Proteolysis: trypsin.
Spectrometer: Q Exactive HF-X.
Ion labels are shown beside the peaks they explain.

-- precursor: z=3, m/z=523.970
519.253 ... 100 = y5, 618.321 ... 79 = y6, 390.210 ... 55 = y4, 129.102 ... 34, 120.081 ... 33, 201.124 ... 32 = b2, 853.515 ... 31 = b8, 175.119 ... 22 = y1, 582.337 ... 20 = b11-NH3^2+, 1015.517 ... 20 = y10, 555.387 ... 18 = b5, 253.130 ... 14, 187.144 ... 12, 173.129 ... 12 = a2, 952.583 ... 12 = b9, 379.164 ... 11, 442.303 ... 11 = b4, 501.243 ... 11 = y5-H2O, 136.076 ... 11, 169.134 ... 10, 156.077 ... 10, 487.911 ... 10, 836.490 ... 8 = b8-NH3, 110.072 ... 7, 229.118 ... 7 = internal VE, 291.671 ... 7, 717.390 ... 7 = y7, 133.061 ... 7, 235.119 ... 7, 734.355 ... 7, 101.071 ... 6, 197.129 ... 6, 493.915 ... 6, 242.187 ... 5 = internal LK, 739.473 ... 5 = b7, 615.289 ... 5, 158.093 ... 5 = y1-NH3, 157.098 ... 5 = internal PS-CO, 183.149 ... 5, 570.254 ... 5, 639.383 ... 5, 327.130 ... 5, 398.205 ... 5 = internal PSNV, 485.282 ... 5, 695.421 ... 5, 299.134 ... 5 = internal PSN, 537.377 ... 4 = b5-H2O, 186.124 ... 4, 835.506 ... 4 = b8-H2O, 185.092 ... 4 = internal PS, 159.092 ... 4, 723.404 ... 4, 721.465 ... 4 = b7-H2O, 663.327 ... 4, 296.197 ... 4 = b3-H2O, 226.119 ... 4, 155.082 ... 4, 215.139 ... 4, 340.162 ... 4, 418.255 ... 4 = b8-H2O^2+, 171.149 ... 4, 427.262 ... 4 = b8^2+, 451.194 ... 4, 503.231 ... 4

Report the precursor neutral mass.
Multiplying (m/z − 1.00728) by 3 gives a neutral mass of 1568.888 Da.

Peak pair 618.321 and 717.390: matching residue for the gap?
Observed 99.069, residue mass 99.068, matched to valine (V).

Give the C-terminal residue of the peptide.
R, arginine.

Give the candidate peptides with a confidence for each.
LSLKLPSNVVEGSAR, 99%

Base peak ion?
For m/z 519.253, the assignment is y5: the last 5 residues (EGSAR), charge 1+.

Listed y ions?
y1, y4, y5, y6, y7 and y10.

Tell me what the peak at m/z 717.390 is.
You are looking at y7 at m/z 717.390, which corresponds to the last 7 residues (VVEGSAR), charge 1+.

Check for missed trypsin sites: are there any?
The peptide has 1, after K4.